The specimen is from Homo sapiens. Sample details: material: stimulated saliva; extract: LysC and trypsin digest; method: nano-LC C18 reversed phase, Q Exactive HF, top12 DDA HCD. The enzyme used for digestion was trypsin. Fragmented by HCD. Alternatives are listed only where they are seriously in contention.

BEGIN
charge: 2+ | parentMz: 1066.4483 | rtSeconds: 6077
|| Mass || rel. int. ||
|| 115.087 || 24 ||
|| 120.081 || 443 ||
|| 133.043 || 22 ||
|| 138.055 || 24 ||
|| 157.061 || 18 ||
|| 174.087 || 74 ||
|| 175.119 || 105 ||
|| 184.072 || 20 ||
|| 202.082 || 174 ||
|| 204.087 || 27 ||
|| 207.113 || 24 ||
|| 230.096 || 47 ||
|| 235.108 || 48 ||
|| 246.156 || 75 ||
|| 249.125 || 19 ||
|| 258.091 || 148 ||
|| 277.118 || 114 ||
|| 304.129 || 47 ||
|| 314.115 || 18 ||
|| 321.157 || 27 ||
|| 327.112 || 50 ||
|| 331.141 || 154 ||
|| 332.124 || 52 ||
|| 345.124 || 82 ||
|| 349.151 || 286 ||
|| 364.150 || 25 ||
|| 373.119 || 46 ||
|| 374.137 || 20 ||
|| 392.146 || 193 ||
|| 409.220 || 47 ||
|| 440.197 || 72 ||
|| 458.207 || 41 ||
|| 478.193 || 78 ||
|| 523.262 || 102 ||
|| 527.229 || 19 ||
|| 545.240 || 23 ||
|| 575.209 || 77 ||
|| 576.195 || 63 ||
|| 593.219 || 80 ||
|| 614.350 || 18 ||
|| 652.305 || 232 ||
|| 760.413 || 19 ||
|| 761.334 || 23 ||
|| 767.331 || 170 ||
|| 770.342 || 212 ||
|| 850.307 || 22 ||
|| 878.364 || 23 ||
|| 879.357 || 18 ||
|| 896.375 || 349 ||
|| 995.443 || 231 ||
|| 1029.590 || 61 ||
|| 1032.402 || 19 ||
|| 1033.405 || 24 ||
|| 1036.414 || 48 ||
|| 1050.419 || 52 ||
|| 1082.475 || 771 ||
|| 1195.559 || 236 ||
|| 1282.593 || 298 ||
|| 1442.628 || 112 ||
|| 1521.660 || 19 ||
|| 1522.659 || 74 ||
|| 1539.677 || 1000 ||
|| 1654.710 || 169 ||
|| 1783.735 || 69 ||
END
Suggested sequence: NSFEDPC[Carbamidomethyl]SLSVEN[Deamidated]ENYAR
Conf.: 99%
Formula: C88H130N24O36S | Monoisotopic mass: 2130.8800 Da | Error: +0.9 ppm | Bonds covered: 16 of 17 | From protein: Mucin-5B (MUC5B, Q9HC84) | Location: 602-619 | Precursor neutral mass: 2130.882 Da
Identified fragments: 120.081 F immonium, 133.043 C(cam) immonium, 174.087 a2, 175.119 y1, 184.072 b2-H2O, 202.082 b2, 207.113 int(SF-CO), 230.096 int(PC[Carbamidomethyl]-CO), 235.108 int(SF), 246.156 y2, 249.125 int(FE-CO), 258.091 int(PC[Carbamidomethyl]), 277.118 int(FE), 321.157 a3, 327.112 int(PC[Carbamidomethyl]S-H2O), 331.141 b3-H2O, 332.124 b3-NH3, 345.124 int(PC[Carbamidomethyl]S), 349.151 b3, 364.150 int(SFE), 373.119 int(DPC[Carbamidomethyl]), 374.137 int(FED-H2O), 392.146 int(FED), 409.220 y3, 458.207 int(PC[Carbamidomethyl]SL), 478.193 b4, 523.262 y4, 545.240 int(PC[Carbamidomethyl]SLS), 575.209 b5-H2O, 576.195 b5-NH3, 593.219 b5, 652.305 y5, 761.334 y13-H2O(2+), 767.331 y6, 770.342 y13(2+), 850.307 b7, 878.364 y7-H2O, 879.357 y7-NH3, 896.375 y7, 995.443 y8, 1032.402 b9-H2O, 1033.405 b9-H2O M+1, 1050.419 b9, 1082.475 y9, 1195.559 y10, 1282.593 y11, 1442.628 y12, 1521.660 y13-H2O, 1522.659 y13-NH3, 1539.677 y13, 1654.710 y14, 1783.735 y15